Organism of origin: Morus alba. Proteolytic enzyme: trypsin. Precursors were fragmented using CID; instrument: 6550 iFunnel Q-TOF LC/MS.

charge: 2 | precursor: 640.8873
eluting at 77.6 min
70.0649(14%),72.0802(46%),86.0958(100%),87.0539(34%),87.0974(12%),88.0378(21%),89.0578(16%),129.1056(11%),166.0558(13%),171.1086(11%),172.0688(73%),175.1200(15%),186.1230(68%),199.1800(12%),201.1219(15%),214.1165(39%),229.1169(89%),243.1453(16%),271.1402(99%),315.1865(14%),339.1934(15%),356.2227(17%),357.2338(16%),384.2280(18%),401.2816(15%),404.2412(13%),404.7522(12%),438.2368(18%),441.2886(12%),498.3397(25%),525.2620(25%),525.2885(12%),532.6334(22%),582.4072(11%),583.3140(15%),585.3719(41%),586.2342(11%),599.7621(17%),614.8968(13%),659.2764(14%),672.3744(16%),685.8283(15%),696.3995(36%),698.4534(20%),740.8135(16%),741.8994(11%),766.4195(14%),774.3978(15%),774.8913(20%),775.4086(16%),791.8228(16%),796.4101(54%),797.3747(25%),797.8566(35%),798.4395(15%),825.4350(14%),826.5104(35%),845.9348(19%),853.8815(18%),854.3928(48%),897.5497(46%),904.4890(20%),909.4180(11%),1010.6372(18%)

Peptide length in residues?
It contains 12 residues.

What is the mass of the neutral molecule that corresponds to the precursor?
(m/z − 1.00728) × 2 = 1279.760 Da.

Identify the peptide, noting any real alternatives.
GNVLAQLSPILR
Posterior probability: 99%

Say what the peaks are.
ion	m/z
P immonium	70.06
V immonium	72.08
L/I immonium	86.10
N immonium	87.05
b2	172.07
y1	175.12
internal-NV-CO	186.12
internal-LS	201.12
internal-NV	214.12
a3	243.15
b3	271.14
b4	384.23
y3	401.28
y7-H2O++	404.75
b5-NH3	438.24
y4	498.34
b6	583.31
y5	585.37
b7	696.40
y6	698.45
b8-NH3	766.42
y7	826.51
y8	897.55
y9	1010.64

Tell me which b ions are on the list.
b2, b3, b4, b6 and b7.

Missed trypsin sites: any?
No.

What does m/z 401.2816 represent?
m/z 401.2816, ion y3, the last 3 residues (ILR), charge 1+.

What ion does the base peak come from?
That peak, m/z 86.0958, is L/I immonium: the immonium ion of leucine or isoleucine.